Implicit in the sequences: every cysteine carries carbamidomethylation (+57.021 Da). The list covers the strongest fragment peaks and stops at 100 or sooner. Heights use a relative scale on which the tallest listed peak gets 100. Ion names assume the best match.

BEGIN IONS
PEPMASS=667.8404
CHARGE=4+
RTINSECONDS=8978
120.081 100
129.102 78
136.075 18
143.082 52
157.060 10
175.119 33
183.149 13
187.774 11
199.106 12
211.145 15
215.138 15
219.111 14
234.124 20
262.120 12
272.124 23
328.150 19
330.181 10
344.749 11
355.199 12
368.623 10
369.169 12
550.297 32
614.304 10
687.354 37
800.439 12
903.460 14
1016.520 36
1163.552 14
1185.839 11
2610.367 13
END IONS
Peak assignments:
175.119,y1 +R
550.297,y4 +FID
687.354,y5 +H
800.439,y6 +I
1016.520,y8 +SE
143.082,b2 +AA
272.124,b3 +E
215.138,int(TI)
219.111,int(FA)
234.124,int(NF-CO)
262.120,int(NF)
328.150,int(PET)
355.199,int(KPE)
120.081,F immonium
136.075,Y immonium
Peptide: AAELGYKPETINFAFSEIHFIDR
Confidence: 0.90
Also possible: none
Calculated mass: 2667.3333 Da
Matched intensity: 64%
Source protein: Lipoprotein (PMI1172, B4EVV9)
Taxon: Proteus mirabilis
Observed mass: 2667.332 Da
Order not shown by the fragments: L4-F15, S16-E17, F20-D22

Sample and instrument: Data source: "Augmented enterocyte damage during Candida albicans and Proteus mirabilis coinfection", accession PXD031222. Organisms in this study: Candida albicans and Proteus mirabilis HI4320. Sample conditions: strain: HI4320; medium: KBM cell culture medium; treatment: none (unconditioned medium); time: 5 h. The protein sample was treated with trypsin for digestion. Which instrument? Q Exactive HF.